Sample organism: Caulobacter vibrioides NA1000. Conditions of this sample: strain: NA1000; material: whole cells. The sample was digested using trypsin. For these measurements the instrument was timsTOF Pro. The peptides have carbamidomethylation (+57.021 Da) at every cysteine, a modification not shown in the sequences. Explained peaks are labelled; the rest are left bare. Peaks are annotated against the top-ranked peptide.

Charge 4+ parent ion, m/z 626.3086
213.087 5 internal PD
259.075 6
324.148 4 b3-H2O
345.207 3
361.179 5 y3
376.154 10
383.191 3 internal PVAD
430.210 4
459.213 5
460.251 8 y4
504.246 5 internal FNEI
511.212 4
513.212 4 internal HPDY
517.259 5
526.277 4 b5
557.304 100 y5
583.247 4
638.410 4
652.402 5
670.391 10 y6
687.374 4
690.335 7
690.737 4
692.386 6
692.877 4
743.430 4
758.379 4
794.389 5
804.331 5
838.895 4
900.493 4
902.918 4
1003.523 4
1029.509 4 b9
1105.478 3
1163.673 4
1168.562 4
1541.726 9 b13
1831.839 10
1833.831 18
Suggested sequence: HGFLAFNEIHPDYYQIPVADR
How sure: 90%
Chemical formula: C117H164N30O32 | Calculated monoisotopic mass: 2501.2128 Da | Share of listed intensity explained: 53% | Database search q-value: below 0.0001 | Source protein: Ribonuclease E (rne, A0A0H3CAR6) | Position in protein: 66-86 | Residues whose order the peaks leave open: H1-A5, F6-I9, H10-Y13, Y14-Q15, A19-R21